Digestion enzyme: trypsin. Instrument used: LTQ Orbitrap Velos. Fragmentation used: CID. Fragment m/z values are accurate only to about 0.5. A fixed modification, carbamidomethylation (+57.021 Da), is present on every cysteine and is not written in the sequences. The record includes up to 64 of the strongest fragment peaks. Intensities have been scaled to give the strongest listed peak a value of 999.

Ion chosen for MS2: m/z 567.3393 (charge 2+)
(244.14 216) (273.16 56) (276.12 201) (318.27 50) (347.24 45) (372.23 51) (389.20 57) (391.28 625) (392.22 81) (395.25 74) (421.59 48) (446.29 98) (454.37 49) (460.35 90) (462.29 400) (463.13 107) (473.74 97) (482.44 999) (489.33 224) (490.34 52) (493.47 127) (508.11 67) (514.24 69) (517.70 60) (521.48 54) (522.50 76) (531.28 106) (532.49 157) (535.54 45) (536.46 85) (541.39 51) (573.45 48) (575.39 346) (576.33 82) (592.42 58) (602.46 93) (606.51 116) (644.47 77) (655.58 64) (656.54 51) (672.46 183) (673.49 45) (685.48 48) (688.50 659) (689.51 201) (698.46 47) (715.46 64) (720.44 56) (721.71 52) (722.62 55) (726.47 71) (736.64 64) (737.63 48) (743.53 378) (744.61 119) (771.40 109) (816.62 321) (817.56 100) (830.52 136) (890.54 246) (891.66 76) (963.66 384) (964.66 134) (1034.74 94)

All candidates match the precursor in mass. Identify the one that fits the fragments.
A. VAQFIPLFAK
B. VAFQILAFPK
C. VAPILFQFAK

VAFQILAFPK, choice B.

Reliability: almost certain
Ions assigned: 244.14 -> y2 | 391.28 -> y3 | 462.29 -> y4 | 575.39 -> y5 | 688.50 -> y6 | 816.62 -> y7 | 963.66 -> y8 | 482.44 -> y8++ | 1034.74 -> y9 | 318.27 -> b3 | 446.29 -> b4 | 672.46 -> b6 | 743.53 -> b7 | 890.54 -> b8 | 541.39 -> b5-H2O | 726.47 -> b7-NH3 | 644.47 -> a6 | 715.46 -> a7 | 392.22 -> y3 isotope | 463.13 -> y4 isotope | 576.33 -> y5 isotope | 673.49 -> b6 isotope | 689.51 -> y6 isotope | 744.61 -> b7 isotope | 817.56 -> y7 isotope | 891.66 -> b8 isotope | 964.66 -> y8 isotope